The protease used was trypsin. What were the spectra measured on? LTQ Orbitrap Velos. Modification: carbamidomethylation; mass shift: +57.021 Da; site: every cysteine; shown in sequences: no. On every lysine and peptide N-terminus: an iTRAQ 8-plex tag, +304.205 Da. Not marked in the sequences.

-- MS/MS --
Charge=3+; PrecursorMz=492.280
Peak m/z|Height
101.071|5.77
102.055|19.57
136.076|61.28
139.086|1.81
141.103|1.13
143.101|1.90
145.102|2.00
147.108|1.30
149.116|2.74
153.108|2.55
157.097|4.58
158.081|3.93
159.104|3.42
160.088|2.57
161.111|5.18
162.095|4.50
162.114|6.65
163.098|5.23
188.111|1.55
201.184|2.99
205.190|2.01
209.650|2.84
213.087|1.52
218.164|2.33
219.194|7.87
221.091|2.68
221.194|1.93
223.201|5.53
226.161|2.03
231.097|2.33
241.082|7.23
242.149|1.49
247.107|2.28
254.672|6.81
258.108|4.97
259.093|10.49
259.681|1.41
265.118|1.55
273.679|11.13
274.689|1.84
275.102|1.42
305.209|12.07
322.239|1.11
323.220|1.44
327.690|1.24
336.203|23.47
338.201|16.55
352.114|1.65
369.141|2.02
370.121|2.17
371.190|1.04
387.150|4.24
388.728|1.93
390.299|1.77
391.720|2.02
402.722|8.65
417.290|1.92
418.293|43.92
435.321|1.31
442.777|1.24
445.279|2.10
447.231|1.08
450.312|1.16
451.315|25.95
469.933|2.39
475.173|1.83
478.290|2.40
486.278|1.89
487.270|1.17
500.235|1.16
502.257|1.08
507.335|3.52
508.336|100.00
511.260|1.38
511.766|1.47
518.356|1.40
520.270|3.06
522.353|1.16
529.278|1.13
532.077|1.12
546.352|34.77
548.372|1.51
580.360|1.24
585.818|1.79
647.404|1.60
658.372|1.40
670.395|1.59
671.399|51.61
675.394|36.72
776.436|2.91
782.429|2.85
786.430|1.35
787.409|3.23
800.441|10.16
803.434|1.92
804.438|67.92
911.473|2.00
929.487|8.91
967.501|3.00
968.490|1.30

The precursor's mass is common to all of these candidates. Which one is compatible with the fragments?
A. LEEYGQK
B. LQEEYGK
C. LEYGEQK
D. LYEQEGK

The answer is LQEEYGK, option B. Per candidate, the matched b and y ions number 4 for A, 14 for B, 4 for C and 7 for D.

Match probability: 0.99
Assigned peaks:
- 451.315: y1
- 226.161: y1 2+
- 508.336: y2
- 254.672: y2 2+
- 671.399: y3
- 336.203: y3 2+
- 800.441: y4
- 929.487: y5
- 529.278: y6 2+
- 418.293: b1
- 546.352: b2
- 675.394: b3
- 804.438: b4
- 967.501: b5
- 327.690: y3-NH3 2+
- 782.429: y4-H2O
- 391.720: y4-H2O 2+
- 911.473: y5-H2O
- 520.270: y6-H2O 2+
- 658.372: b3-NH3
- 786.430: b4-H2O
- 787.409: b4-NH3
- 390.299: a1
- 518.356: a2
- 647.404: a3
- 776.436: a4
- 486.278: precursor-H2O 3+
- 221.091: int YG
- 231.097: int EE-CO
- 241.082: int EE-H2O
- 258.108: int QE
- 259.093: int EE
- 369.141: int QEE-H2O
- 387.150: int QEE
- 101.071: immonium Q
- 102.055: immonium E
- 136.076: immonium Y
- 305.209: intact tag